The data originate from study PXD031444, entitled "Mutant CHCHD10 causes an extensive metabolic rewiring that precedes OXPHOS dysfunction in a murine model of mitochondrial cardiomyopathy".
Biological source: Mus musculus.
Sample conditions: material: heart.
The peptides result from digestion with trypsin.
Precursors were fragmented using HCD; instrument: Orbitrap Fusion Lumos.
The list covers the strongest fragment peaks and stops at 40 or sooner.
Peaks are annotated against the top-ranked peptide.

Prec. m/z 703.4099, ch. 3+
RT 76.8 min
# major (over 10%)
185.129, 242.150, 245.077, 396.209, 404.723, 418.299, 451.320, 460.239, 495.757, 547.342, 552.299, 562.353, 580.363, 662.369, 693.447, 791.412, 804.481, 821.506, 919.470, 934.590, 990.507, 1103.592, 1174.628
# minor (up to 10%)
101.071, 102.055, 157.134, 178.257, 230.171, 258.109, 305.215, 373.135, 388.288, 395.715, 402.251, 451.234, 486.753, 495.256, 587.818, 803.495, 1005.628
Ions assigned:
451.320  y1
580.363  y2
693.447  y3
821.506  y4
934.590  y5
1005.628  y6
418.299  b1
547.342  b2
662.369  b3
791.412  b4
919.470  b5
990.507  b6
1103.592  b7
1174.628  b8
562.353  y2-H2O
803.495  y4-H2O
804.481  y4-NH3
157.134  internal-AL-CO
185.129  internal-AL
242.150  internal-LQ
245.077  internal-ED
258.109  internal-EQ
373.135  internal-DEQ
101.071  immonium Q
102.055  immonium E
305.215  cleaved tag
ID: [TMTpro]-IEDEQALALQLQ[Deamidated]K[TMTpro]
Assignment confidence: high, 99%
Next best: none close
Explained intensity: 68%
Source protein: Myosin-6 (Myh6, Q02566)
Residues: 1096-1108
Species: Mus musculus
Observed mass: 2107.208 Da
Order taken from the database: none